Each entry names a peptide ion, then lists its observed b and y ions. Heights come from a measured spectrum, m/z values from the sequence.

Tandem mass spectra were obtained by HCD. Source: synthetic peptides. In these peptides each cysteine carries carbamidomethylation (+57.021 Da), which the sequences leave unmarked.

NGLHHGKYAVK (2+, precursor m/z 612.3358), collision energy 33
[147.113, 999] (y1)
[172.072, 383] (b2)
[246.181, 400] (y2)
[285.156, 283] (b3)
[317.218, 200] (y3)
[401.732, 166] (y7++)
[422.215, 450] (b4)
[454.230, 150] (b8++)
[470.262, 666] (y8++)
[480.282, 216] (y4)
[489.749, 450] (b9++)
[526.804, 150] (y9++)
[539.283, 516] (b10++)
[555.314, 216] (y10++)
[559.274, 266] (b5)
[608.377, 133] (y5)
[616.295, 67] (b6)
[665.398, 500] (y6)
[744.390, 166] (b7)
[802.457, 882] (y7)
[939.516, 366] (y8)
[978.490, 500] (b9)
[1077.559, 400] (b10)

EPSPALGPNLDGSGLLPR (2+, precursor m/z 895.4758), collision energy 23
[272.172, 400] (y2)
[314.135, 20] (b3)
[385.256, 160] (y3)
[482.225, 40] (b5)
[555.361, 60] (y5)
[569.814, 10] (y11++)
[595.309, 140] (b6)
[598.325, 40] (y12++)
[642.393, 20] (y6)
[652.330, 80] (b7)
[654.867, 100] (y13++)
[699.415, 150] (y7)
[738.912, 679] (y15++)
[782.428, 270] (y16++)
[814.442, 110] (y8)
[830.954, 40] (y17++)
[927.526, 30] (y9)
[1041.569, 10] (y10)
[1091.537, 40] (b11)
[1138.621, 390] (y11)
[1195.643, 999] (y12)
[1308.727, 190] (y13)
[1476.817, 30] (y15)
[1518.780, 20] (b16)
[1563.849, 20] (y16)

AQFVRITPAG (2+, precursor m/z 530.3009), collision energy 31
[147.076, 20] (y2)
[200.103, 649] (b2)
[244.129, 899] (y3)
[301.674, 20] (b5++)
[345.177, 90] (y4)
[347.171, 90] (b3)
[358.216, 20] (b6++)
[408.740, 100] (b7++)
[446.240, 20] (b4)
[457.266, 90] (b8++)
[492.785, 20] (b9++)
[602.341, 80] (b5)
[614.362, 100] (y6)
[713.430, 200] (y7)
[715.425, 80] (b6)
[816.473, 689] (b7)
[860.499, 999] (y8)

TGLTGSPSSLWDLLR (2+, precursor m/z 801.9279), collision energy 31
[159.076, 90] (b2)
[175.119, 140] (y1)
[272.160, 140] (b3)
[288.203, 40] (y2)
[373.208, 70] (b4)
[401.287, 140] (y3)
[430.230, 40] (b5)
[516.314, 50] (y4)
[517.262, 40] (b6)
[543.801, 130] (y9++)
[702.393, 120] (y5)
[815.477, 60] (y6)
[902.509, 90] (y7)
[989.541, 80] (y8)
[1086.594, 999] (y9)
[1173.626, 220] (y10)
[1230.648, 430] (y11)
[1331.695, 250] (y12)